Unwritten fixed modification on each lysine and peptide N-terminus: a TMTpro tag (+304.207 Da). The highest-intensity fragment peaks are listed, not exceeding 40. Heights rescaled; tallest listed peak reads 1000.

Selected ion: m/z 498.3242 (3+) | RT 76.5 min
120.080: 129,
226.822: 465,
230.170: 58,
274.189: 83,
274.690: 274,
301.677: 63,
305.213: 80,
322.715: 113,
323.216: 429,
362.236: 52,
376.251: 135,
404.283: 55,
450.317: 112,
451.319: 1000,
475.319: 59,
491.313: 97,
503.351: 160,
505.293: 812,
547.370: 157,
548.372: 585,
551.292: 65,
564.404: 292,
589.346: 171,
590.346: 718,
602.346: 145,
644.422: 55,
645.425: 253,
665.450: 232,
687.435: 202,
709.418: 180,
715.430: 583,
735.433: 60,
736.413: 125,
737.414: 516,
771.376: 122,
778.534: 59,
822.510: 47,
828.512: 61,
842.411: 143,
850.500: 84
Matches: {"AEPLLTLK": 0.99}
Modifications: only the fixed ones | Calculated monoisotopic mass: 1491.9522 Da | Precursor mass error: -0.9 ppm | Backbone bonds with an ion: 7 of 7 | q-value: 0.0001 | Source protein: Deoxyribodipyrimidine photolyase-class I (phr, Q6ML17) | Protein's organism: Bdellovibrio bacteriovorus | Neutral mass: 1491.951 Da | Order not shown by the fragments: none
Peak labels: y2-NH3^2+ = 274.189 | whole tag = 305.213 | b1 = 376.251 | y1 = 451.319 | b2 = 505.293 | y2 = 564.404 | b3 = 602.346 | y3 = 665.450 | a4 = 687.435 | b4 = 715.430 | y4 = 778.534 | b5 = 828.512

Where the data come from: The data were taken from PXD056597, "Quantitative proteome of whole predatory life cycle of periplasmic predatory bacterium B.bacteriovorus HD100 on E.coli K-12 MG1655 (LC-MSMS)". The sample material stems from Bdellovibrio bacteriovorus HD100. Recorded for this sample: strain: HD100 and K-12 MG1655; material: cell pellet; genotype: wild type; medium: Ca/HEPES buffer. enzyme=trypsin. Run on Orbitrap Fusion Lumos.